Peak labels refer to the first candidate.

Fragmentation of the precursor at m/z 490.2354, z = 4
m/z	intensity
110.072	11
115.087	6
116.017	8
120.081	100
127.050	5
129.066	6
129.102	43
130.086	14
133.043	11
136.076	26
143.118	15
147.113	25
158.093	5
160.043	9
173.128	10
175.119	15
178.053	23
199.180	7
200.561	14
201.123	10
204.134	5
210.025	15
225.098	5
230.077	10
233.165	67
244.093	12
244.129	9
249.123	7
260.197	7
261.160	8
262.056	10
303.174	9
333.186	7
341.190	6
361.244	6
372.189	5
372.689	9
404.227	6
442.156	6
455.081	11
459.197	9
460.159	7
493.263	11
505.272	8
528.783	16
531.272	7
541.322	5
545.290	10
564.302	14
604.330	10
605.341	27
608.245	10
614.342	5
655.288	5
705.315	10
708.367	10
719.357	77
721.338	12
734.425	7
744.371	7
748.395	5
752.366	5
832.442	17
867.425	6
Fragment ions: y1 at 147.113 | y6 at 734.425 | y9^2 at 493.263 | y10^2 at 528.783 | y11^2 at 564.302 | b2 at 230.077 | y1-H2O at 129.102 | y1-NH3 at 130.086 | imm. H at 110.072 | imm. F at 120.081 | imm. C(cam) at 133.043
Possible identities: {"(cam)-GDLGDGC(cam)VAAGGHFNPTKK": 0.35}
Neutral mass: 1956.912 Da

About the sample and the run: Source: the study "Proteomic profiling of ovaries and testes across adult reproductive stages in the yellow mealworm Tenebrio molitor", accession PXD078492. Sample source (organism): Tenebrio molitor. Experimental condition: material: ovary; time: 1 days post-eclosion. Protease for the digest: trypsin. Spectra were acquired by HCD fragmentation; the instrument was Q Exactive HF.